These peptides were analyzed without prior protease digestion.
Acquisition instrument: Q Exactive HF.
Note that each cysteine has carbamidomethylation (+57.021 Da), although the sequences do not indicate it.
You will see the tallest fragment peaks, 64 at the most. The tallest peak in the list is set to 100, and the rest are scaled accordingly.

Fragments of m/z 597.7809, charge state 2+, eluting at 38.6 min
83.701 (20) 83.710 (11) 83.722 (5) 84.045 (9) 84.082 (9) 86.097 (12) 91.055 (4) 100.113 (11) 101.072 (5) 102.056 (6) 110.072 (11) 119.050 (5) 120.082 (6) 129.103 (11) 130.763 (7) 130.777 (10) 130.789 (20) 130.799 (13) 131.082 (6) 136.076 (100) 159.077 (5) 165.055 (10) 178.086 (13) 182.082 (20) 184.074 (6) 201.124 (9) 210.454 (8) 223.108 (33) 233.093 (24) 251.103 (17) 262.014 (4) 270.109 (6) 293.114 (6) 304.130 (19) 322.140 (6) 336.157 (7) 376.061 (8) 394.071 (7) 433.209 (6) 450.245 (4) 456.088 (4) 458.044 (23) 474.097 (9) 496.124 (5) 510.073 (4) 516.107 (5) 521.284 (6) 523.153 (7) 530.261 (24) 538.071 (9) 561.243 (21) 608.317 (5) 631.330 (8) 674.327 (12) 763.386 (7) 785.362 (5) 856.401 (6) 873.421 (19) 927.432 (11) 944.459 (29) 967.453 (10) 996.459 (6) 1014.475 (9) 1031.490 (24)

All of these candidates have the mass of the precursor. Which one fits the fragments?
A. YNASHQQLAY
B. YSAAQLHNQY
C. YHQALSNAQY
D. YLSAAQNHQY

Pick B, YSAAQLHNQY. b and y ions with a match: 2 for A, 8 for B, 2 for C and 3 for D.

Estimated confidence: confident, 99%
Interpreted peaks:
m/z 182.08: y1 +Y
m/z 561.24: y4 +HNQ
m/z 674.33: y5 +L
m/z 873.42: y7 +AQ
m/z 944.46: y8 +A
m/z 1031.49: y9 +S
m/z 251.10: b2 +YS
m/z 322.14: b3 +A
m/z 293.11: y2-NH3
m/z 785.36: y6-NH3
m/z 856.40: y7-NH3
m/z 927.43: y8-NH3
m/z 233.09: b2-H2O
m/z 304.13: b3-H2O
m/z 996.46: b9-NH3
m/z 223.11: a2
m/z 131.08: SA-CO internal
m/z 159.08: SA internal
m/z 450.25: AQLH internal
m/z 84.05: immonium Q-NH3
m/z 86.10: immonium L/I
m/z 101.07: immonium Q
m/z 110.07: immonium H
m/z 136.08: immonium Y